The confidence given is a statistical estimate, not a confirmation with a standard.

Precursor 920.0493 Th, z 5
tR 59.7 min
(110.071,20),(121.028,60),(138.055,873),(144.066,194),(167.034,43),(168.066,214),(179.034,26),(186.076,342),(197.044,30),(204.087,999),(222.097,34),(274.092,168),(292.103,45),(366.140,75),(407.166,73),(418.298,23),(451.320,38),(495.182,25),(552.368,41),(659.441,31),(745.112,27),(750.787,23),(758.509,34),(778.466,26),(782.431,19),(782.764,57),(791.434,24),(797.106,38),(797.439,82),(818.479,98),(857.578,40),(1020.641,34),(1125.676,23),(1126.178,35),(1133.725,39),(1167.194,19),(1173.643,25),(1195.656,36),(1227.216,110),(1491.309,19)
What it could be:
1. [TMTpro]-LLQVVYLHSNNITK[TMTpro], glycosylated (about 2346 Da of glycan, composition uncertain), 0.90
Measured neutral mass: 4595.210 Da
Peak assignments: 451.320 -> y(1), 552.368 -> y(2), 418.298 -> b(1), 659.441 -> b(3), 758.509 -> b(4), 857.578 -> b(5), 1020.641 -> b(6), 1133.725 -> b(7), 138.055 -> HexNAc fragment oxonium, 144.066 -> HexNAc fragment oxonium, 168.066 -> HexNAc-2H2O oxonium, 186.076 -> HexNAc-H2O oxonium, 204.087 -> HexNAc oxonium, 366.140 -> HexHexNAc oxonium, 750.787 -> Y0+++, 818.479 -> Y1+++, 1125.676 -> Y0++, 1227.216 -> Y1++, 110.071 -> H immonium, 1126.178 -> Y0++ M+1

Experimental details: Sample species: Homo sapiens. The sample: material: aortic valve leaflet; extract: guanidine HCl extract, glycopeptide enriched (HILIC-Z); multiplexed groups: control valve, noncalcified and calcified regions of diseased valve, pooled reference. Digestion protease: trypsin. Instrument and fragmentation method: Orbitrap Ascend, HCD.